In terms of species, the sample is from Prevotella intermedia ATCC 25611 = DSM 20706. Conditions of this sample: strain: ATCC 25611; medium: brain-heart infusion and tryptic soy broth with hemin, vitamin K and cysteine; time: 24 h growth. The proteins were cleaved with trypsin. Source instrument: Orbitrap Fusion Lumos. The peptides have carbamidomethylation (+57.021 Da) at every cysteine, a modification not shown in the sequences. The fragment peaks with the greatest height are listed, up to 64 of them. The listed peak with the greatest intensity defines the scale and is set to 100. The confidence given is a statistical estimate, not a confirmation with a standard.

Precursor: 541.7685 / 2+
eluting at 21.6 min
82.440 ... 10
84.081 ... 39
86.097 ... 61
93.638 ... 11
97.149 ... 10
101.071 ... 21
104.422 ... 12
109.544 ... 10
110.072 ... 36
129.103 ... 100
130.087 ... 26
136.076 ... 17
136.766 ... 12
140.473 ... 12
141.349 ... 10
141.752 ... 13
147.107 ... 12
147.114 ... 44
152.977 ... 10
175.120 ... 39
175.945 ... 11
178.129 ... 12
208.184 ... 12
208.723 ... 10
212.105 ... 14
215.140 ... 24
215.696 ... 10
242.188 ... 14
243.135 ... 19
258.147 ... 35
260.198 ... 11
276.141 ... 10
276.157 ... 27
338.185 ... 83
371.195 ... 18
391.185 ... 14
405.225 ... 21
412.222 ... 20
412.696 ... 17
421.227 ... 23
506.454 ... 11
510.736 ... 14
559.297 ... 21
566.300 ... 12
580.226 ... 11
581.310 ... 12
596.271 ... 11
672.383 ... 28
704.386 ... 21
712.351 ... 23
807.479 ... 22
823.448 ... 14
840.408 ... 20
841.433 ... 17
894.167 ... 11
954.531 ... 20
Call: IEQMKDYR (99%)
PTMs: none | Intensity explained: 32% | Bond coverage: 5 of 7 | Observed mass: 1081.522 Da | Order taken from the database: I1-E2, K5-D6
Assigned peaks:
82.440 ... 10 <unassigned>
84.081 ... 39 <K-NH3 immonium>
86.097 ... 61 <L/I immonium>
93.638 ... 11 <unassigned>
97.149 ... 10 <unassigned>
101.071 ... 21 <Q immonium>
104.422 ... 12 <unassigned>
109.544 ... 10 <unassigned>
110.072 ... 36 <unassigned>
129.103 ... 100 <unassigned>
130.087 ... 26 <unassigned>
136.076 ... 17 <Y immonium>
136.766 ... 12 <unassigned>
140.473 ... 12 <unassigned>
141.349 ... 10 <unassigned>
141.752 ... 13 <unassigned>
147.107 ... 12 <unassigned>
147.114 ... 44 <unassigned>
152.977 ... 10 <unassigned>
175.120 ... 39 <y1+>
175.945 ... 11 <unassigned>
178.129 ... 12 <unassigned>
208.184 ... 12 <unassigned>
208.723 ... 10 <unassigned>
212.105 ... 14 <unassigned>
215.140 ... 24 <a2+>
215.696 ... 10 <unassigned>
242.188 ... 14 <unassigned>
243.135 ... 19 <b2+>
258.147 ... 35 <unassigned>
260.198 ... 11 <unassigned>
276.141 ... 10 <unassigned>
276.157 ... 27 <unassigned>
338.185 ... 83 <y2+>
371.195 ... 18 <b3+>
391.185 ... 14 <unassigned>
405.225 ... 21 <unassigned>
412.222 ... 20 <unassigned>
412.696 ... 17 <unassigned>
421.227 ... 23 <unassigned>
506.454 ... 11 <unassigned>
510.736 ... 14 <unassigned>
559.297 ... 21 <unassigned>
566.300 ... 12 <unassigned>
580.226 ... 11 <unassigned>
581.310 ... 12 <y4+>
596.271 ... 11 <unassigned>
672.383 ... 28 <unassigned>
704.386 ... 21 <unassigned>
712.351 ... 23 <y5+>
807.479 ... 22 <unassigned>
823.448 ... 14 <unassigned>
840.408 ... 20 <y6+>
841.433 ... 17 <unassigned>
894.167 ... 11 <unassigned>
954.531 ... 20 <unassigned>
Probably mixed in: KLHTLVDEK, charge 2, m/z 541.81; its peaks: y1+ 147.114 | b2+ 242.188 | y2+ 276.157 | y3+ 391.185 | y6+ 704.386 | b7+ 807.479 | y8+ 954.531